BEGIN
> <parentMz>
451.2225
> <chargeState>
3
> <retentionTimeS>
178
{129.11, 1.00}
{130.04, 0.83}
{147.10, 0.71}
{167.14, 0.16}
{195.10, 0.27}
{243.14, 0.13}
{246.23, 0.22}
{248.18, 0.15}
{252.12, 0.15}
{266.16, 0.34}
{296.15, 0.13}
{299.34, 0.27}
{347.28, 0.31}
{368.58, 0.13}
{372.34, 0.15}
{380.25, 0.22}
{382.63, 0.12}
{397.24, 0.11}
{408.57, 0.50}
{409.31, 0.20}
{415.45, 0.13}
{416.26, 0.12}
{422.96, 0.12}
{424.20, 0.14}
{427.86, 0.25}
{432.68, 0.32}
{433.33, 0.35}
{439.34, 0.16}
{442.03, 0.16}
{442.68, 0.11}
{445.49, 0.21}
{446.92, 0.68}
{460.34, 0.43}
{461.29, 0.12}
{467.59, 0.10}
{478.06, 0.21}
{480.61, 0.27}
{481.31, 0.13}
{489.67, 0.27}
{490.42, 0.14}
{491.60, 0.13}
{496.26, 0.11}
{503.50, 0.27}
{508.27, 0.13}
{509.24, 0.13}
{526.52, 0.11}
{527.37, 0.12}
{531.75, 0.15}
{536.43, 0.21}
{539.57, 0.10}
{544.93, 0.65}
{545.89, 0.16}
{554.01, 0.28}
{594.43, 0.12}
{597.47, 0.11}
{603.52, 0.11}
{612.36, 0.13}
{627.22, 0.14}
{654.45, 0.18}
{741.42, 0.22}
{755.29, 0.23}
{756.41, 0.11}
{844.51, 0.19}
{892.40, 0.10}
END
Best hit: AGHNQCSGHLTVK (secure, 99%)
Modified residues: none | Formula: C55H90N20O18S | Error: -0.4 ppm | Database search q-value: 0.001 | Taxon: Homo sapiens | Neutral mass: 1350.646 Da
Assignments: 147.10 y(1)+ | 246.23 y(2)+ | 347.28 y(3)+ | 460.34 y(4)+ | 597.47 y(5)+ | 299.34 y(5)++ | 654.45 y(6)+ | 741.42 y(7)+ | 844.51 y(8)+ | 422.96 y(8)++ | 612.36 y(11)++ | 408.57 y(11)+++ | 129.11 b(2)+ | 266.16 b(3)+ | 380.25 b(4)+ | 508.27 b(5)+ | 755.29 b(8)+ | 892.40 b(9)+ | 446.92 b(9)++ | 503.50 b(10)++ | 554.01 b(11)++ | 544.93 b(11)-H2O++ | 248.18 b(3)-H2O+ or y(7)+++ | 603.52 b(12)++ or y(11)-H2O++ | 445.49 prec-H2O+++ | 461.29 y(4)+ isotope | 756.41 b(8)+ isotope

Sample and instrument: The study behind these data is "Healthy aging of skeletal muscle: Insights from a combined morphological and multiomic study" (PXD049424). The sample under study is from Homo sapiens. Proteolytic enzyme: trypsin. Instrument: Orbitrap Fusion Lumos (fragmentation by HCD). Expect fragment mass errors of up to 0.5 m/z.